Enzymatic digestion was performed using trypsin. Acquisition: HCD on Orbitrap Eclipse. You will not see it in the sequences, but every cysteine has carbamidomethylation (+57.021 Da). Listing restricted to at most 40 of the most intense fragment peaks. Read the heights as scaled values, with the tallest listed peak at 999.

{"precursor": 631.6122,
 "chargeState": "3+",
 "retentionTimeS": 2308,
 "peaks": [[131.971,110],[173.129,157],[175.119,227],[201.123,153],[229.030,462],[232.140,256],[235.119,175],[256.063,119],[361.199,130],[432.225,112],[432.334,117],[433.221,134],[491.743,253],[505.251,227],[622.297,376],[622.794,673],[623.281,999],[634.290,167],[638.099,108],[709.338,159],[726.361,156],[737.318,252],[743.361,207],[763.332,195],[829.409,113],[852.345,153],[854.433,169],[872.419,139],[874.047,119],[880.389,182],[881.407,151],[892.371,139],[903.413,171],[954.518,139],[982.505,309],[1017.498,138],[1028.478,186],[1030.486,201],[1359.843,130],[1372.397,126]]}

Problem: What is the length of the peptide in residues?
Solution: 15 residues.

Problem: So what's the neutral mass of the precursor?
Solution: By the relation M = (m/z − 1.00728) × 3, M is 1891.815 Da.

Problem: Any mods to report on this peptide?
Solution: No modifications to list.

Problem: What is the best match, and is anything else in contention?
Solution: SLREEQEEEEEGSWR, 99%

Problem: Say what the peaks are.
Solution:
- y1, 175.119
- y2, 361.199
- y4, 505.251
- y5, 634.290
- y6, 763.332
- y7, 892.371
- y14^2, 903.413
- b2, 201.123
- b6, 743.361
- b7, 872.419
- a2, 173.129